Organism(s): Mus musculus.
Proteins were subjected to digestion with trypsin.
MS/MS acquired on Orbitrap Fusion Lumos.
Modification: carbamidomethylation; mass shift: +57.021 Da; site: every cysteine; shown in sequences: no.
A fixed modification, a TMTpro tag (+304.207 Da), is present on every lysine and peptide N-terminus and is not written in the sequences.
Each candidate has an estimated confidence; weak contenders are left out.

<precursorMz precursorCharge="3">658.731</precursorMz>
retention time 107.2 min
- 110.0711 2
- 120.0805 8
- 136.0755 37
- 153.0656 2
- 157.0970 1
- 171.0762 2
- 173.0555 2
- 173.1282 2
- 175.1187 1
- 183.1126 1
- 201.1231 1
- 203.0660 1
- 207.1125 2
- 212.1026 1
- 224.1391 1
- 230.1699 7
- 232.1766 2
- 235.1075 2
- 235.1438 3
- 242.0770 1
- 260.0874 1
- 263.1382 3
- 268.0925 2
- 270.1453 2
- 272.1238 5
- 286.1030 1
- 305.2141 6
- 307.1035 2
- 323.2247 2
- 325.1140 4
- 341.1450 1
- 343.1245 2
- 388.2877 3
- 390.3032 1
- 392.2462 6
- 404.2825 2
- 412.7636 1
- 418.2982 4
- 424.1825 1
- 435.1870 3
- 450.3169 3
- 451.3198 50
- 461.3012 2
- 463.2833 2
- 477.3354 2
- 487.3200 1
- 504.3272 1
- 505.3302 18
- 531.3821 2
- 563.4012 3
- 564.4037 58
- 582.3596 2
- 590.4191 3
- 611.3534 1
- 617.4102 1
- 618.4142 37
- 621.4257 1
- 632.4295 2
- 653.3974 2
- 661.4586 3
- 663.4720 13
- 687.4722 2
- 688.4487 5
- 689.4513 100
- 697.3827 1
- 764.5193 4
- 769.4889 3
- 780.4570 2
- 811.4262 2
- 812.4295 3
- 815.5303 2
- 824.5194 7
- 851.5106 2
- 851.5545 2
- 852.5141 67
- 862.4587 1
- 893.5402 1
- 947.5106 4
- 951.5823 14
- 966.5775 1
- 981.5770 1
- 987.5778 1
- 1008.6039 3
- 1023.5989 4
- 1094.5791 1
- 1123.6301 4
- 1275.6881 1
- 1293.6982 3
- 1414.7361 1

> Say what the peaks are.
y(1) +K 451.3198
y(2) +L 564.4037
y(3) +V 663.4720
y(4) +T 764.5193
y(5) +S 851.5545
y(6) +D 966.5775
y(7) +G 1023.5989
b(1) +S 392.2462
b(2) +L 505.3302
b(3) +I 618.4142
b(4) +A 689.4513
b(5) +Y 852.5141
b(6) +V 951.5823
b(7) +G 1008.6039
b(8) +D 1123.6301
b(2)-H2O 487.3200
b(10)-H2O 1293.6982
a(2) 477.3354
a(3) 590.4191
a(4) 661.4586
a(5) 824.5194
internal VG 157.0970
internal GD 173.0555
internal TV-CO 173.1282
internal TV-H2O 183.1126
internal TV 201.1231
internal DS 203.0660
internal AY-CO 207.1125
internal AY 235.1075
internal YV-CO 235.1438
internal GDS-H2O 242.0770
internal GDS 260.0874
internal YV 263.1382
internal VGD 272.1238
internal YVGD 435.1870
imm Y 136.0755
whole tag 305.2141

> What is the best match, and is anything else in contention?
SLIAYVGDSTVLK, 99%